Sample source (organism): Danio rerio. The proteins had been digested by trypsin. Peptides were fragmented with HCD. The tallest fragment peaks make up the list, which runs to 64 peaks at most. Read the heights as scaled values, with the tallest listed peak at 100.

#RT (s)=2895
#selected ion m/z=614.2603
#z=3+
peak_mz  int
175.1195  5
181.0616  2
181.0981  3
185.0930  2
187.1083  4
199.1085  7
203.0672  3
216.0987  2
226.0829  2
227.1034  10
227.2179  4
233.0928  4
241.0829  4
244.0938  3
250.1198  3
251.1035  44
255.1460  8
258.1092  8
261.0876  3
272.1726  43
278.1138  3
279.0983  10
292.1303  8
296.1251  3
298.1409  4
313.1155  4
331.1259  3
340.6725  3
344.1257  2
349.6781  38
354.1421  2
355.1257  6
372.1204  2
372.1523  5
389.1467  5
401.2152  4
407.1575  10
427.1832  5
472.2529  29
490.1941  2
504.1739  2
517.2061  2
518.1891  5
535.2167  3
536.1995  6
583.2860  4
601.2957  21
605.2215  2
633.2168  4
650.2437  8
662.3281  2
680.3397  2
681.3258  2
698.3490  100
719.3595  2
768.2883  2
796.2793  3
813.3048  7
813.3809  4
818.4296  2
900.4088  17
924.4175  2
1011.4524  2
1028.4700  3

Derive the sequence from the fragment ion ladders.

The precursor, m/z 614.2603 with charge state 3+, has neutral mass 1839.759 Da.

y series, C-terminal end first, starting from the mass of water plus a proton (19.018):
y1 175.1195: +156.1017 = R
y2 272.1726: +97.0531 = P
y3 401.2152: +129.0426 = E
y4 472.2529: +71.0377 = A
y5 601.2957: +129.0428 = E
y6 698.3490: +97.0533 = P
y7 813.3809: +115.0319 = D
y8 900.4088: +87.0279 = S
y9 1028.4700: +128.0612 = Q
MH+ - last y ion: 812.30 = an unresolved gap

b ions: N-terminus first, starting mass one proton (1.007):
b2 279.0983: +278.0910 = a gap that could be D + Y, or F + M, or M + M(+15.99)
b3 407.1575: +128.0592 = Q
b4 536.1995: +129.0420 = E
b5 650.2437: +114.0442 = N
b6 813.3048: +163.0611 = Y

Putting the steps together: <278.0910>QENYQSDPEAEPR. This is not a full sequence.

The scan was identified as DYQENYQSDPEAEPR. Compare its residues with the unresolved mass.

Gap 278.0910 -> DY (278.090)
Peptide mass: 1839.755 Da (calculated).

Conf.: almost certain, 99%
Assigned peaks: [(175.1195, "y1"), (199.1085, "int(PE-CO)"), (203.0672, "int(SD)"), (216.0987, "int(QS)"), (226.0829, "int(EN-H2O)"), (227.1034, "int(PE)"), (244.0938, "int(EN)"), (250.1198, "int(NY-CO)"), (251.1035, "a2"), (255.1460, "y2-NH3"), (258.1092, "int(QE)"), (261.0876, "b2-H2O"), (272.1726, "y2"), (278.1138, "int(NY)"), (279.0983, "b2"), (292.1303, "int(YQ)"), (298.1409, "int(PEA)"), (313.1155, "int(QSD-H2O)"), (331.1259, "int(QSD)"), (340.6725, "y6-H2O(2+)"), (349.6781, "y6(2+)"), (354.1421, "int(QEN-H2O)"), (372.1523, "int(QEN)"), (389.1467, "b3-H2O"), (401.2152, "y3"), (407.1575, "b3"), (427.1832, "int(PEAE)"), (472.2529, "y4"), (518.1891, "b4-H2O"), (535.2167, "int(YQEN)"), (536.1995, "b4"), (583.2860, "y5-H2O"), (601.2957, "y5"), (633.2168, "b5-NH3"), (650.2437, "b5"), (680.3397, "y6-H2O"), (681.3258, "y6-NH3"), (698.3490, "y6"), (796.2793, "b6-NH3"), (813.3048, "b6"), (813.3809, "y7"), (900.4088, "y8"), (1028.4700, "y9")]